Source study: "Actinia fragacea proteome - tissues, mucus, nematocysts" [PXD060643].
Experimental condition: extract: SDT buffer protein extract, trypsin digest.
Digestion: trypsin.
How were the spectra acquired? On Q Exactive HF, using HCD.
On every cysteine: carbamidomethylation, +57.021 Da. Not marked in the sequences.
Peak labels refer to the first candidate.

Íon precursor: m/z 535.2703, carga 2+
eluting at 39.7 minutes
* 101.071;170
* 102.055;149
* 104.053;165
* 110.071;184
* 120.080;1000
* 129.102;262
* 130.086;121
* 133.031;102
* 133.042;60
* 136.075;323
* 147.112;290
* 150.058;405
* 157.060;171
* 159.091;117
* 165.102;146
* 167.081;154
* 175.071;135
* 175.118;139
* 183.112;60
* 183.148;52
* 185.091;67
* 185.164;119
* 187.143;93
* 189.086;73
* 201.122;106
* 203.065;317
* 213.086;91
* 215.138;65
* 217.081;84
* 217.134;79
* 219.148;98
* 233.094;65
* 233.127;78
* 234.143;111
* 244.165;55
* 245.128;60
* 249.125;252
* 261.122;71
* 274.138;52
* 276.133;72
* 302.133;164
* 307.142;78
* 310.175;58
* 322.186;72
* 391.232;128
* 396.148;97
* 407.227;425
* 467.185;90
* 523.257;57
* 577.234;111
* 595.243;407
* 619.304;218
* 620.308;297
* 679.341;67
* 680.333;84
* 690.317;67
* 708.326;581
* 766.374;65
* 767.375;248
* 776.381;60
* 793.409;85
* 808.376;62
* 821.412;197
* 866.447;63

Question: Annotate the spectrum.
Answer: 150.058 y1 +M, 249.125 y2 +V, 396.148 b3 +EEH, 467.185 b4 +A, 595.243 b5 +Q, 708.326 b6 +I, 821.412 b7 +I, 577.234 b5-H2O, 690.317 b6-H2O, 102.055 a1, 680.333 a6, 101.071 Q immonium, 104.053 M immonium, 110.071 H immonium

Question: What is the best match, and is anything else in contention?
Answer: EEHAQIIVM (prob. 99%)

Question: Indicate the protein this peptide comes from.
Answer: Uncharacterized protein LOC116306811 (LOC116306811, A0A6P8J433, Actinia tenebrosa), residues 112 to 120.

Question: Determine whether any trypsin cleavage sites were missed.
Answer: No missed sites.